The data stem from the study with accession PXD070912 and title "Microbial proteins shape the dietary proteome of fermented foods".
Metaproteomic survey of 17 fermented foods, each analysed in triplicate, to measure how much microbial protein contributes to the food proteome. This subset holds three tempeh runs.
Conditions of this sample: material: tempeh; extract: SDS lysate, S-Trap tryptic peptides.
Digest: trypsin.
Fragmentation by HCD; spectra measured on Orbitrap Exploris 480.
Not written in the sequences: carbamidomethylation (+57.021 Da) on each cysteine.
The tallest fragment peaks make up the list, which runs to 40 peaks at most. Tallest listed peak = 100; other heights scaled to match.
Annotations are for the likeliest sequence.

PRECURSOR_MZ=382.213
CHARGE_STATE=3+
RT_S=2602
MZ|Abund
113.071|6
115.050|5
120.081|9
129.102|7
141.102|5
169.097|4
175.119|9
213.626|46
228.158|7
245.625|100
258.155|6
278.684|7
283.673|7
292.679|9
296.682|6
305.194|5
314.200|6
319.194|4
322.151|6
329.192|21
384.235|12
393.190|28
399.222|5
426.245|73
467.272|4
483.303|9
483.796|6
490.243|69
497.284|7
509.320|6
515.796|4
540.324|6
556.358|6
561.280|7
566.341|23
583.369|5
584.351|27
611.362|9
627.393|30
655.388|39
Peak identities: 175.119 (y1 +R), 322.151 (y2 +M[Oxidation]), 393.190 (y3 +A), 490.243 (y4 +P), 245.625 (y4++), 561.280 (y5 +A), 515.796 (y9++), 115.050 (b2 +GG), 384.235 (b4 +LR), 483.303 (b5 +V), 584.351 (b6 +T), 292.679 (b6++), 655.388 (b7 +A), 258.155 (y2-CH4SO), 329.192 (y3-CH4SO), 426.245 (y4-CH4SO), 213.626 (y4-CH4SO++), 497.284 (y5-CH4SO), 483.796 (y9-CH4SO++), 566.341 (b6-H2O), 283.673 (b6-H2O++), 319.194 (b7-H2O++), 556.358 (a6), 627.393 (a7), 141.102 (int. AP-CO), 169.097 (int. AP)
Best hit: GGLRVTAPAM[Oxidation]R - near certain, 99%
PTMs: oxidation on M10
Chemical formula: C47H85N17O14S
Calculated monoisotopic mass: 1143.6183 Da
Intensity explained: 86%
Cleavages seen: 8 of 10
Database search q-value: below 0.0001
Neutral mass: 1143.617 Da
Residues the ladder does not order: L3-R4